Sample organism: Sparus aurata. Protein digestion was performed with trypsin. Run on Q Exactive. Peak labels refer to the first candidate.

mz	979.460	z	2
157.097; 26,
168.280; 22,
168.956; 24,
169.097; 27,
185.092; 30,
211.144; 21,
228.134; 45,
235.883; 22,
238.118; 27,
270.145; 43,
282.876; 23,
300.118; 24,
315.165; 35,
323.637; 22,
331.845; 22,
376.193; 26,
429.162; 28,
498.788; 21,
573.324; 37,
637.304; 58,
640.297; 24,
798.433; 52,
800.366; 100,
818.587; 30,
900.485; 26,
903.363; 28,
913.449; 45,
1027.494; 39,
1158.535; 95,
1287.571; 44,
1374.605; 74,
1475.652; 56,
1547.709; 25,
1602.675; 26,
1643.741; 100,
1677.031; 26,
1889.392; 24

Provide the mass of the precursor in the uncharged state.
The calculation (m/z − 1.00728) × 2 returns 1956.905 Da.

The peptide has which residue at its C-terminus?
R, that is, arginine.

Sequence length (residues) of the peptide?
Number of residues: 18.

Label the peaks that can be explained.
internal SP-CO = 157.097, internal PA = 169.097, internal SP = 185.092, b3+ = 228.134, internal PAT = 270.145, b4+ = 315.165, y3+ = 376.193, y5+ = 637.304, b9+ = 800.366, y7+ = 913.449, y8+ = 1027.494, b12+ = 1158.535, y10+ = 1287.571, y11+ = 1374.605, y12+ = 1475.652, y14+ = 1643.741

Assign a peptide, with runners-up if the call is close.
GGLSPATSEMNLYNFNSR
Est. probability: 99%

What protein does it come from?
Myosin tail domain-containing protein (LOC115593208, A0A671VLB5), residues 512 to 529.